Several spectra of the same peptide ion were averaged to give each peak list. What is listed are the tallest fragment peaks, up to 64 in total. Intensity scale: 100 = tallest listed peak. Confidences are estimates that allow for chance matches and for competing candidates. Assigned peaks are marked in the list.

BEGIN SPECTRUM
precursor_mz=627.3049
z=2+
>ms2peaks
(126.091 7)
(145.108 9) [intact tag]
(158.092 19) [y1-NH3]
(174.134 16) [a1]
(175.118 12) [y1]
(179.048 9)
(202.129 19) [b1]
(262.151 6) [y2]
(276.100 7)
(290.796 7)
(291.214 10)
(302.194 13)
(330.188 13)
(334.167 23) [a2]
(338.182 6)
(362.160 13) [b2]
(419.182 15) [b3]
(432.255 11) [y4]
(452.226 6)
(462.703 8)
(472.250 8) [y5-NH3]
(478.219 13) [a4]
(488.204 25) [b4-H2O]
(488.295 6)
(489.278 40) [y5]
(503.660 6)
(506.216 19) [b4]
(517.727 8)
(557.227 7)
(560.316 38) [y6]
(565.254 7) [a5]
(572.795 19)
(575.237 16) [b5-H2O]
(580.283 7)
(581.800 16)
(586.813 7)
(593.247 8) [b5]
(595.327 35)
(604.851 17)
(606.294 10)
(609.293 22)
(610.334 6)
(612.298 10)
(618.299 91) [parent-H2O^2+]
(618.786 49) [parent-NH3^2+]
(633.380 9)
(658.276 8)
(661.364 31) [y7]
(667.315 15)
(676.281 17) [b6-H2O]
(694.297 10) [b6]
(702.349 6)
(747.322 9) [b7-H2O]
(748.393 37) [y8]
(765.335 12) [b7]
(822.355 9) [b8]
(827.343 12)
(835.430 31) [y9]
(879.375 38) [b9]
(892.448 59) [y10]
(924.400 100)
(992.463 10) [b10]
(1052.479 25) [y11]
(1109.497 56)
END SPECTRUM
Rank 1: [+144.1021]-GC[+57.0215]GSSTAGGISR, very strong
PTMs: an iTRAQ 4-plex tag on the N-terminus and carbamidomethylation on C2; Calculated mass: 1252.5952 Da; Residues the ladder does not order: none

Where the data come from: Biological source: Plasmodium falciparum. How were the ions fragmented? By HCD.